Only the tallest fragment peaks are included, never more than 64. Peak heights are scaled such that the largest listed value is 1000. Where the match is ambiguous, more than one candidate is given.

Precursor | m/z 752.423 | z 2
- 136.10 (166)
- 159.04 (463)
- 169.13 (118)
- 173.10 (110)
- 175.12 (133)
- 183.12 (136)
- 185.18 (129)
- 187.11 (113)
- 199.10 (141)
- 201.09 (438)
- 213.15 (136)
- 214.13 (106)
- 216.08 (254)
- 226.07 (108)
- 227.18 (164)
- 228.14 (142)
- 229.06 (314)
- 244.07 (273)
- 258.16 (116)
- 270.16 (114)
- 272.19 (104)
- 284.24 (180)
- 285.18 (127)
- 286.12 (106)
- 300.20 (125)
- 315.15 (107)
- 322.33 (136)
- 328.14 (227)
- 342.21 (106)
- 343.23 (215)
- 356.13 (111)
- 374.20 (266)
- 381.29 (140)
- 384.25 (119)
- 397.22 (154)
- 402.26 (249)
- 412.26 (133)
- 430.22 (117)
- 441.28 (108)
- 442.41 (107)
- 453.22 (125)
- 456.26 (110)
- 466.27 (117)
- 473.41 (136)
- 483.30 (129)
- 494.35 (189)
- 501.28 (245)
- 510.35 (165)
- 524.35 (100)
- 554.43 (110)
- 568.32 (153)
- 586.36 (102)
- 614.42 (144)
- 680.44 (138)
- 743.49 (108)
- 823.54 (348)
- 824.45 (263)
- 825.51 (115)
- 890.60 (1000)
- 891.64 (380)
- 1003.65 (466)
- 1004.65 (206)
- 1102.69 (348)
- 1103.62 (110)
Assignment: SAGWVIPIGLLFCK
Confidence: very strong, 99%
Modified residues: none
Calculated monoisotopic mass: 1502.8319 Da
Intensity explained: 38%
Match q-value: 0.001
Residues the ladder does not order: S1-G3, P7-I8, G9-L10, F12-K14
Marked peaks:
| m/z | ion |
|---|---|
| 216.08 | b3 |
| 374.20 | a4 |
| 384.25 | b4-H2O |
| 397.22 | y3 |
| 402.26 | b4 |
| 483.30 | b5-H2O |
| 501.28 | b5 |
| 510.35 | y4 |
| 586.36 | a6 |
| 614.42 | b6 |
| 680.44 | y6 |
| 743.49 | precursor-H2O 2+ |
| 890.60 | y8 |
| 891.64 | y8 isotope |
| 1003.65 | y9 |
| 1004.65 | y9 isotope |
| 1102.69 | y10 |
| 1103.62 | y10 isotope |

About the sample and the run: Biological source: Mus musculus. Protein digestion was performed with trypsin. Fragmentation was carried out by HCD, with Orbitrap Fusion Lumos as the instrument. MS2 resolution: low (0.5 m/z tolerance).